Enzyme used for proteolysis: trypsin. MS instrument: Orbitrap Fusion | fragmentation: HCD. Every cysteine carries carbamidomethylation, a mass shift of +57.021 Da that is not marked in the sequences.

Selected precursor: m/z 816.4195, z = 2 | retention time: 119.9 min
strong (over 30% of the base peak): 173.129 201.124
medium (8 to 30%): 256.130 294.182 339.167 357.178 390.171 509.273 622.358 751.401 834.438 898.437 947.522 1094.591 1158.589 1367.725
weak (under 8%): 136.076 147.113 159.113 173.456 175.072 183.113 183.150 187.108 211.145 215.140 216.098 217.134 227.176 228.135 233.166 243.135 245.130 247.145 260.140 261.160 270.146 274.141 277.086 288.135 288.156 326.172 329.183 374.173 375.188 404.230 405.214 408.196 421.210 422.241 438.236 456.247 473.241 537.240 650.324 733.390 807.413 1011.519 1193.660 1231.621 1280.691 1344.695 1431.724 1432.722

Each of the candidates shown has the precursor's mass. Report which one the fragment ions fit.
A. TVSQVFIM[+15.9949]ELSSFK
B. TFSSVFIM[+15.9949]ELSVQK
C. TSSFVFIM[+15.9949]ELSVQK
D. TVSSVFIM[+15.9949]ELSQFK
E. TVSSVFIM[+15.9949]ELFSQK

The peptide is TVSSVFIM[+15.9949]ELSQFK (D). How many b and y ions does each candidate match? 6 for A, 1 for B, 1 for C, 14 for D and 12 for E.

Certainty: 99%
Fragment matches:
| m/z | ion |
|---|---|
| 147.113 | y1 +K |
| 294.182 | y2 +F |
| 422.241 | y3 +Q |
| 509.273 | y4 +S |
| 622.358 | y5 +L |
| 751.401 | y6 +E |
| 898.437 | y7 +M[+15.9949] |
| 1011.519 | y8 +I |
| 1158.589 | y9 +F |
| 1344.695 | y11 +SV |
| 1431.724 | y12 +S |
| 201.124 | b2 +TV |
| 288.156 | b3 +S |
| 375.188 | b4 +S |
| 404.230 | y3-H2O |
| 405.214 | y3-NH3 |
| 733.390 | y6-H2O |
| 834.438 | y7-CH4SO |
| 947.522 | y8-CH4SO |
| 1094.591 | y9-CH4SO |
| 1193.660 | y10-CH4SO |
| 1280.691 | y11-CH4SO |
| 1367.725 | y12-CH4SO |
| 183.113 | b2-H2O |
| 270.146 | b3-H2O |
| 357.178 | b4-H2O |
| 456.247 | b5-H2O |
| 173.129 | a2 |
| 807.413 | precursor-H2O^2+ |
| 159.113 | int. VS-CO |
| 175.072 | int. SS |
| 187.108 | int. VS |
| 215.140 | int. EL-CO |
| 216.098 | int. SQ |
| 233.166 | int. FI-CO |
| 243.135 | int. EL |
| 247.145 | int. VF |
| 256.130 | int. VSS-H2O |
| 261.160 | int. FI |
| 274.141 | int. VSS |
| 277.086 | int. M[+15.9949]E |
| 329.183 | int. LSQ |
| 390.171 | int. IM[+15.9949]E |
| 408.196 | int. FIM[+15.9949] |
| 421.210 | int. SSVF |
| 537.240 | int. FIM[+15.9949]E |
| 1432.722 | y12 isotope |